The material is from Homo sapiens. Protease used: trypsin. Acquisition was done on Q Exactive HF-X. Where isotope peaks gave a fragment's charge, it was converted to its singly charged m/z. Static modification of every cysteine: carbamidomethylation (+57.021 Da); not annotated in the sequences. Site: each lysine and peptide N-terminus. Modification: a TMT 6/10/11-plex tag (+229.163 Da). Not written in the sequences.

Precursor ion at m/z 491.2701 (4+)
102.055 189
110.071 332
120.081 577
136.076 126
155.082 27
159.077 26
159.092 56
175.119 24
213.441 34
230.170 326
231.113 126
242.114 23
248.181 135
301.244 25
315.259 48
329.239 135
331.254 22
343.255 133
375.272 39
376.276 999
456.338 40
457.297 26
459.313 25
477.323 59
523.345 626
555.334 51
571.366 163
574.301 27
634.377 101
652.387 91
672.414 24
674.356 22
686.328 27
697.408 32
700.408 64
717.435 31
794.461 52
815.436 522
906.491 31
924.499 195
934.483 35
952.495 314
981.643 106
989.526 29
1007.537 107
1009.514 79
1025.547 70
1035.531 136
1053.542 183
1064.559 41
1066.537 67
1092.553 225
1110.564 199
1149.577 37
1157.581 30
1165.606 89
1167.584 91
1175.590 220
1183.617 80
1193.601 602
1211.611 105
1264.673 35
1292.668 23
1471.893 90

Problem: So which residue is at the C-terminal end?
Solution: Lysine, written K.

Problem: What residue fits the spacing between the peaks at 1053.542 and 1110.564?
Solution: The gap is 57.022, which matches glycine (G), residue mass 57.021.

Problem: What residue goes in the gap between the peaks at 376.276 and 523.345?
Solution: The difference is 147.069, which corresponds to phenylalanine (F), residue mass 147.068.

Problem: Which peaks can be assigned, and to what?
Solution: 376.276: y1; 523.345: y2; 1193.601: b9-H2O; 120.081: F immonium; 815.436: b5; 110.071: H immonium; 230.170: whole tag; 952.495: b6; 1092.553: b8-H2O; 1110.564: b8; 924.499: a6; 102.055: E immonium; 1053.542: b7; 571.366: b3; 1035.531: b7-H2O; 343.255: b1; 1211.611: b9; 634.377: y3-H2O; 652.387: y3; 1183.617: a9; 1025.547: a7; 700.408: b4; 315.259: a1; 456.338: b2; 934.483: b6-H2O; 159.077: internal TG; 672.414: a4; 1292.668: b10-H2O

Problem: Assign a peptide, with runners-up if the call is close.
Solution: LLDEDHTGTVEFK (0.99)

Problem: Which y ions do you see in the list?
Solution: y1, y2 and y3.

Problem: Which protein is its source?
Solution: Cornulin (CRNN, Q9UBG3), residues 60 to 72.